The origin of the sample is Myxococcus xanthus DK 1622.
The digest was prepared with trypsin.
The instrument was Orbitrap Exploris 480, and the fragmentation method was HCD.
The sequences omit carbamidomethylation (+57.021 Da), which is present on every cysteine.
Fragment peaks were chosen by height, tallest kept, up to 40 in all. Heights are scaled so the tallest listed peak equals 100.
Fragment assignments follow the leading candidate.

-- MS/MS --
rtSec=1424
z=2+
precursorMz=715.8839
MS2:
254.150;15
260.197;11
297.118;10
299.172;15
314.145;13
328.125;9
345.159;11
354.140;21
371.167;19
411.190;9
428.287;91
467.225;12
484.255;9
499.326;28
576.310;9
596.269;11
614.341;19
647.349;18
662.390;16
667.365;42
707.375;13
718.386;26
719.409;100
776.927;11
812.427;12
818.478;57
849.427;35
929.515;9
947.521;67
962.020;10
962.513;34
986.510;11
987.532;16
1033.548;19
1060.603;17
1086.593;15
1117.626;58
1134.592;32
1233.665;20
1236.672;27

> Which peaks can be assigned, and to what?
{"y2": 260.197, "y4": 428.287, "y5": 499.326, "y6": 662.390, "y7": 719.409, "y8": 818.478, "y9": 947.521, "y10": 1060.603, "y11": 1117.626, "b3": 314.145, "b4": 371.167, "b5": 484.255, "y9-H2O": 929.515, "y12-H2O++": 614.341, "b3-NH3": 297.118, "b4-NH3": 354.140, "b5-NH3": 467.225, "b6-NH3": 596.269, "precursor-NH3++": 707.375, "int QGL": 299.172}

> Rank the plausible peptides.
1) ANQGLEVGYAPALK (almost certain)

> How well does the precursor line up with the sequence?
Calculated m/z: 715.8855; error: -2.3 ppm.